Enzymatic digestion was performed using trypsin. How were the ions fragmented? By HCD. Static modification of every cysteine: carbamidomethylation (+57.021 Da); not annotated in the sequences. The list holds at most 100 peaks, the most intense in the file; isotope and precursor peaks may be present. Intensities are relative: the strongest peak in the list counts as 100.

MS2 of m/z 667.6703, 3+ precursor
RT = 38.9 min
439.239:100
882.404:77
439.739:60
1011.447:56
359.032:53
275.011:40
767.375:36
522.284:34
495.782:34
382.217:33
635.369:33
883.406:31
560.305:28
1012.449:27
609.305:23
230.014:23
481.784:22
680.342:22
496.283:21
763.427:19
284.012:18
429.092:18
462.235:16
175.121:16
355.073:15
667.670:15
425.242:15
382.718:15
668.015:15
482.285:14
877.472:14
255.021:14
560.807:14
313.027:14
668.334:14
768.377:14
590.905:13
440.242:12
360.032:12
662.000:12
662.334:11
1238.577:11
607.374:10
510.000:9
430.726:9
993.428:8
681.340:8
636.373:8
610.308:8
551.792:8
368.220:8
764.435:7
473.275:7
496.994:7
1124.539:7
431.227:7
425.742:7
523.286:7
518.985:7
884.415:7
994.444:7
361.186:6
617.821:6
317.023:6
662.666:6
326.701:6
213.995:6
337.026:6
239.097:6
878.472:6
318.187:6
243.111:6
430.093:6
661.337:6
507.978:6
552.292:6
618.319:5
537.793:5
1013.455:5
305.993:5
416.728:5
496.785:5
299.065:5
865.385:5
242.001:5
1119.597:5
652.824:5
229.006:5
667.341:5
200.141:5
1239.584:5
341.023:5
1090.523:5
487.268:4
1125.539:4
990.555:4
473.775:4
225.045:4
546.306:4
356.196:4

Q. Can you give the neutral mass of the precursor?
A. Subtract 1.00728 from the m/z and multiply the result by 3: 1999.989 Da.

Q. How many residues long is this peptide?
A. It has 17 residues.

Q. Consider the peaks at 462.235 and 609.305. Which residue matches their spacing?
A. Subtraction gives 147.070, which matches the residue mass of phenylalanine (F) (147.068).

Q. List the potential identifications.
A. VREHLQNLEN(+0.98)SAFTADR
Posterior probability: 0.99

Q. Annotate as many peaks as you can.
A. 439.239 b7^2, 882.404 y8, 439.739 b7^2 iso1, 1011.447 y9, 767.375 y7, 522.284 b4, 495.782 b8^2, 382.217 b6^2, 635.369 b5, 883.406 y8 iso1, 560.305 b9^2, 1012.449 y9 iso1, 609.305 y5, 680.342 y6, 496.283 b8^2 iso1, 763.427 b6, 462.235 y4, 175.121 y1, 667.670 parent^3, 382.718 b6^2 iso1, 877.472 b7, 560.807 b9^2 iso1, 768.377 y7 iso1, 440.242 b7^2 iso2, 662.000 parent-NH3^3, 662.334 parent-NH3^3 iso1, 1238.577 y11, 607.374 a5, 430.726 b7-NH3^2, 993.428 y9-H2O, 681.340 y6 iso1, 636.373 b5 iso1, 610.308 y5 iso1, 551.792 b9-NH3^2, 764.435 b6 iso1, 1124.539 y10, 431.227 b7-NH3^2 iso1, 523.286 b4 iso1, 884.415 y8 iso2, 361.186 y3, 617.821 b10^2, 662.666 parent-NH3^3 iso2, 878.472 b7 iso1, 318.187 b5^2, 243.111 internal QN, 661.337 b11^2, 552.292 b9-NH3^2 iso1, 618.319 b10^2 iso1, 1013.455 y9 iso2, 496.785 b8^2 iso2, 865.385 y8-NH3, 1119.597 b9, 652.824 b11-NH3^2, 1239.584 y11 iso1, 487.268 b8-NH3^2, 1125.539 y10 iso1, 990.555 b8, 356.196 internal LQN

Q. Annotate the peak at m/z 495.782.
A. At m/z 495.782 the ion is b8^2, which denotes the first 8 residues (VREHLQNL), charge 2+.